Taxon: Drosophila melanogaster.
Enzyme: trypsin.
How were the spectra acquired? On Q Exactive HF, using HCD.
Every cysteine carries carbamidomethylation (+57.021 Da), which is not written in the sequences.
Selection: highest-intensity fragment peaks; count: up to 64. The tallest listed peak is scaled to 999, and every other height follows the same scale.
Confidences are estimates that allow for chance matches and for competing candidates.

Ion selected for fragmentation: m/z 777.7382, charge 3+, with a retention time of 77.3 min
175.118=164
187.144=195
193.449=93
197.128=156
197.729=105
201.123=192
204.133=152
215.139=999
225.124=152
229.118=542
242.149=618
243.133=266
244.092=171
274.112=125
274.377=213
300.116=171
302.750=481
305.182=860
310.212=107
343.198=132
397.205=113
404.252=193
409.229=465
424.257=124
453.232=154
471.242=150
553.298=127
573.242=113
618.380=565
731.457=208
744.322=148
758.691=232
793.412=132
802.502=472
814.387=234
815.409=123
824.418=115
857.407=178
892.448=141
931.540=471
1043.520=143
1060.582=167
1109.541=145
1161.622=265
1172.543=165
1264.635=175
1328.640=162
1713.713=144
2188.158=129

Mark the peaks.
LT internal = 215.139; y_3 = 305.182; b_2 = 242.149; y_6 = 618.380; VE internal = 229.118; y_8 = 802.502; y_9 = 931.540; EL internal = 243.133; y_11 = 1161.622; b_7 = 814.387; y_7 = 731.457; LT-CO internal = 187.144; y_4 = 404.252; TV internal = 201.123; EN internal = 244.092; y_10 = 1060.582; LT-H2O internal = 197.128; b_2-NH3 = 225.124; y_2 = 204.133; y_20++ = 1109.541; b_3 = 343.198; b_5-H2O = 553.298; b_4-H2O = 424.257; y_15-NH3++ = 815.409

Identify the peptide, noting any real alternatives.
IQTVENELDQTQ[+0.9840]EALTLVTGK (secure, 98%)

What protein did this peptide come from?
Tropomyosin-1, isoforms 33/34 (Tm1, P49455), residues 50 to 70 (not unique: other genes encoding it, 2).

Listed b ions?
b2, b3 and b7.